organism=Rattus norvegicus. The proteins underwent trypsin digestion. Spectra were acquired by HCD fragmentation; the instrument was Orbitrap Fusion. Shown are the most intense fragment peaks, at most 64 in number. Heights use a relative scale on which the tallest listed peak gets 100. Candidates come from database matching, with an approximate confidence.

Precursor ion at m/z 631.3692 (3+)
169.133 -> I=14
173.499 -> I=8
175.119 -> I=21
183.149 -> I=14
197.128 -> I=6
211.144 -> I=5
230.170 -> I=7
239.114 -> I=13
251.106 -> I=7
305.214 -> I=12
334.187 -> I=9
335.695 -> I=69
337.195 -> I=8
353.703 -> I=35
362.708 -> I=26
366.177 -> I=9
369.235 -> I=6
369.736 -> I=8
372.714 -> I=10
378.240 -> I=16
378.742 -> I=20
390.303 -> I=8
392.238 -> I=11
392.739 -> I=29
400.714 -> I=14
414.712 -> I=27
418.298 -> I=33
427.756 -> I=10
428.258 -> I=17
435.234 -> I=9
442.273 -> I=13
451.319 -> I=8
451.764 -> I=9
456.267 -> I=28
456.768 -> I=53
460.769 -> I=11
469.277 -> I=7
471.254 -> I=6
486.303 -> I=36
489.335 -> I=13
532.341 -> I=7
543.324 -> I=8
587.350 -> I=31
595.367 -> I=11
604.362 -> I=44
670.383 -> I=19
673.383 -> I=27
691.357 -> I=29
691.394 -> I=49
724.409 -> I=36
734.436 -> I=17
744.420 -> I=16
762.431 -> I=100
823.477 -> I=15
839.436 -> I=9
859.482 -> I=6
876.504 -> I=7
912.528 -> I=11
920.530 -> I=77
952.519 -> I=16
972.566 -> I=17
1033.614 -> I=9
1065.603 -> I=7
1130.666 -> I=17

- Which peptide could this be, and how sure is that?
  [+304.2071]-IADSAPLPVHTPTLR
Est. probability: 99%

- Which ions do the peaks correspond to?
  int. PV-CO (169.13); y1 (175.12); int. PL-CO (183.15); int. PV (197.13); int. PL (211.14); int. HT (239.11); intact tag (305.21); int. PVH (334.19); y6-H2O^2 (353.70); y6^2 (362.71); a1 (390.30); b1 (418.30); int. PVHT (435.23); y8-H2O^2 (451.76); y8^2 (460.77); y4-NH3 (469.28); y4 (486.30); b2 (489.34); y5 (587.35); b3 (604.36); b4-H2O (673.38); b4 (691.39); y6 (724.41); a5 (734.44); b5-H2O (744.42); b5 (762.43); y7 (823.48); b6 (859.48); y8 (920.53); b7 (972.57); y9 (1033.61); y10 (1130.67)

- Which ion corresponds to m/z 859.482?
  The peak at m/z 859.482 is the ion b6, which here means the first 6 residues (IADSAP), charge 1+.

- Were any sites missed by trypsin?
  No missed sites.